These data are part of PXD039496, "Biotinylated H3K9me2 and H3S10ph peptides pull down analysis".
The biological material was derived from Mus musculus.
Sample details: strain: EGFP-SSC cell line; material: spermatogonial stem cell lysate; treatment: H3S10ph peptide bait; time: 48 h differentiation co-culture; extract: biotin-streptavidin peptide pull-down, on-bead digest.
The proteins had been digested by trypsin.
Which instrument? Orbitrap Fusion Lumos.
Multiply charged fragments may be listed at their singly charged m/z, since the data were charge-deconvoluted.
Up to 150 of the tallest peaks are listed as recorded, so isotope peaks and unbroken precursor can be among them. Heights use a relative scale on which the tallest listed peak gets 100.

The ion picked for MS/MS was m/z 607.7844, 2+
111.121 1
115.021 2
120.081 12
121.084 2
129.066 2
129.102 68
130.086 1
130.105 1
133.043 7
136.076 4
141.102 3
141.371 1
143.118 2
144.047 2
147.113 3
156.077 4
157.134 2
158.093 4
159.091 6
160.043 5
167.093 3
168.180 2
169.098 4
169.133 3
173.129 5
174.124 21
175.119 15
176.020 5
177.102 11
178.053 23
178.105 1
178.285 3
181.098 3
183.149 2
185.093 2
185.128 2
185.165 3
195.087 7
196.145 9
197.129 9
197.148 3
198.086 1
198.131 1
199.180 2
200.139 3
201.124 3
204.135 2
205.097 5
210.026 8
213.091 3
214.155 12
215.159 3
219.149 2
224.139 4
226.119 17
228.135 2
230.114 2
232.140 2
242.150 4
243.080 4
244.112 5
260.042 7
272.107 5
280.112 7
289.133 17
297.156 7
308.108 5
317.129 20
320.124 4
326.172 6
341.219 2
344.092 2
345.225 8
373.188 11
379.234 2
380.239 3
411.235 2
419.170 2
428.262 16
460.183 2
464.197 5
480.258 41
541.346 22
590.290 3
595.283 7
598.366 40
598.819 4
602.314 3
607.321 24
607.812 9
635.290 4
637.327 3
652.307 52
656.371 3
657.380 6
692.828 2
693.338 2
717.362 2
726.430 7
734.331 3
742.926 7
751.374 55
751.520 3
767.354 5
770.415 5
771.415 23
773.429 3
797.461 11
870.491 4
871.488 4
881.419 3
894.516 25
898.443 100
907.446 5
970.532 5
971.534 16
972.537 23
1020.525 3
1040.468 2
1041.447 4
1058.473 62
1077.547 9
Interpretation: [+57.0215]-VC[+57.0215]FVGDGFTR
Confidence: probable
Modifications: carbamidomethylation on the N-terminus and carbamidomethylation on C2; Precursor mass error: -0.6 ppm; Matched intensity: 46%; Bond coverage: 7 of 9; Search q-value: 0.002; Neutral mass: 1213.554 Da; Order taken from the database: G7-T9
Fragment annotation:
m/z 120.08: imm. F
m/z 121.08: imm. F isotope
m/z 129.10: a1
m/z 130.11: a1 isotope
m/z 133.04: imm. C(cam)
m/z 158.09: y1-NH3
m/z 175.12: y1
m/z 177.10: int GF-CO
m/z 178.11: int GF-CO isotope
m/z 205.10: int GF
m/z 280.11: int C[+57.0215]F-CO
m/z 289.13: a2
m/z 308.11: int C[+57.0215]F
m/z 317.13: b2
m/z 320.12: int DGF
m/z 464.20: b3
m/z 480.26: y4
m/z 595.28: y5
m/z 652.31: y6
m/z 751.37: y7
m/z 881.42: y8-NH3
m/z 898.44: y8
m/z 1041.45: y9-NH3
m/z 1058.47: y9